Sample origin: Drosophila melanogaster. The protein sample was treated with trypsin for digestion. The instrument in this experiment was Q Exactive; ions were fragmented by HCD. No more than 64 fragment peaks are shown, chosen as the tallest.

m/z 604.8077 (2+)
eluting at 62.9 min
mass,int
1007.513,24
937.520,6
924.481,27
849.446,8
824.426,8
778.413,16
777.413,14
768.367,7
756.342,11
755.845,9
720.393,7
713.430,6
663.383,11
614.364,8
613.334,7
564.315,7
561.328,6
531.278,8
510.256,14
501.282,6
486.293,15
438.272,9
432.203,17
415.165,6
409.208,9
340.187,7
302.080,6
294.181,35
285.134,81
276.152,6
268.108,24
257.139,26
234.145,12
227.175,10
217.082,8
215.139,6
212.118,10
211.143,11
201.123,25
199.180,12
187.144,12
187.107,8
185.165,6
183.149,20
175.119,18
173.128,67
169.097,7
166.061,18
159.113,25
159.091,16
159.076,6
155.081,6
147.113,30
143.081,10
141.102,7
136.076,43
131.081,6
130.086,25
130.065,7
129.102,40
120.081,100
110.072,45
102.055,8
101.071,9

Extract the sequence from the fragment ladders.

The neutral mass calculated from the precursor m/z 604.8077 and charge 2+ is 1207.601 Da.

With water plus a proton (19.018) as the starting point, the y ladder from the C-terminus reads:
y1 147.113: +128.095 = K
y2 294.181: +147.068 = F
y3 409.208: +115.027 = D
y4 510.256: +101.048 = T
y6 720.393: +210.137 = a mass that would fit L/I + P
y7 777.413: +57.020 = G
y8 924.481: +147.068 = F
From: last y ion; to: whole peptide (MH+); difference: 284.13 = a mass that would fit F + H

The b series is read from the N-terminus and starts from a proton (1.007):
b2 285.134: +284.127 = a mass that would fit F + H
b3 432.203: +147.069 = F

Together the steps give [284.127 Da]FG[210.137 Da]TDFK, with each open stretch written as its mass.

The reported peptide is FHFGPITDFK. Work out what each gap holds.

The gap of 284.127 is FH, calculated 284.127.
The gap of 210.137 is PI, calculated 210.137.
Calculated mass 1207.603 Da; observed 1207.601 Da.

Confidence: confident, 99%
Peaks accounted for: 147.11: y1; 294.18: y2; 409.21: y3; 510.26: y4; 720.39: y6; 777.41: y7; 924.48: y8; 531.28: y9²⁺; 285.13: b2; 432.20: b3; 129.10: y1-H2O; 130.09: y1-NH3; 257.14: a2; 155.08: GP internal; 183.15: PI-CO internal; 187.14: IT-CO internal; 211.14: PI internal; 215.14: IT internal; 217.08: TD internal; 110.07: immonium H; 120.08: immonium F